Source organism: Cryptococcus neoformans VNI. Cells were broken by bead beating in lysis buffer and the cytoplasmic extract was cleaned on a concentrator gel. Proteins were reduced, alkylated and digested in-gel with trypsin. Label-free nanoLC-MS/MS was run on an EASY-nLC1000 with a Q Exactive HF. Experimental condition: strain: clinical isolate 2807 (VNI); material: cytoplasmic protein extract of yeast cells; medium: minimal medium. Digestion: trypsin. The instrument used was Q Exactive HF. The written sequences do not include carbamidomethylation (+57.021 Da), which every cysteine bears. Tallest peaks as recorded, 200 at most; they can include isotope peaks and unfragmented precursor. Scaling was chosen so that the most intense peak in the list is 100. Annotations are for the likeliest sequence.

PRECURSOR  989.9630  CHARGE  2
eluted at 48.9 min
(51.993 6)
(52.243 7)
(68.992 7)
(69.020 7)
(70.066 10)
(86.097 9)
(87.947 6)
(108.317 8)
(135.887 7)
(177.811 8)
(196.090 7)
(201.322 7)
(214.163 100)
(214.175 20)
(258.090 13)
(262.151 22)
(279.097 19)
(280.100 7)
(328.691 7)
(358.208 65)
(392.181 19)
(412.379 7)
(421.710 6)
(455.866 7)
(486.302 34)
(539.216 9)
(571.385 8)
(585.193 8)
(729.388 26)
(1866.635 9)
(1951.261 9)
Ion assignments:
| m/z | ion |
|---|---|
| 358.208 | y3 |
| 486.302 | y4 |
| 729.388 | y7 |
| 279.097 | b2 |
| 392.181 | b3 |
| 539.216 | b4 |
| 70.066 | P immonium |
| 86.097 | L/I immonium |
| 280.100 | b2 iso1 |
First choice: DYLM(+15.99)TQVGNPDGADKPNK (90%)
Modified residues: oxidation on M4
Calculated mass: 1977.9102 Da
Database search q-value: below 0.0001
Taxon: Cryptococcus neoformans